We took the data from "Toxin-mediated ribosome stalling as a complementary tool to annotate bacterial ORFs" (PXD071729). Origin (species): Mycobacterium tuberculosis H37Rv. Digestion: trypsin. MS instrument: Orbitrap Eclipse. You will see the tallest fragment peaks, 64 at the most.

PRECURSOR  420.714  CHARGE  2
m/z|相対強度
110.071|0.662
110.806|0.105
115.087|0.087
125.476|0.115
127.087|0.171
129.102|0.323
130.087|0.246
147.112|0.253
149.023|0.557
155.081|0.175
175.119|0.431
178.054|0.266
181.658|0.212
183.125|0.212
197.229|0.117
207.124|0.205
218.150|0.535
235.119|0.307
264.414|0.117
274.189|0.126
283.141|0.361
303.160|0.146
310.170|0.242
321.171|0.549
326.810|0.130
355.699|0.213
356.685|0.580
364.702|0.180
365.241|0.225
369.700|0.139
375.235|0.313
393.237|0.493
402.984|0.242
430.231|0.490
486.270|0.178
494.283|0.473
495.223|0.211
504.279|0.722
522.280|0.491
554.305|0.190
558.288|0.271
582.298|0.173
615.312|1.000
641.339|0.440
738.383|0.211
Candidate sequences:
  AGPGGAPDAK (0.99)
Modified residues: none
Molecular formula: C35H57N11O13
Intensity explained: 31%
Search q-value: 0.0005
From protein: Abasic site processing protein (Rv3226c, O05872)
Measured neutral mass: 839.413 Da
Identified fragments: 129.102 (y_1-H2O) | 130.087 (y_1-NH3) | 147.112 (y_1) | 218.150 (y_2) | 283.141 (b_4) | 356.685 (y_8++) | 430.231 (y_4) | 495.223 (PGGAPD internal) | 558.288 (y_6) | 615.312 (y_7)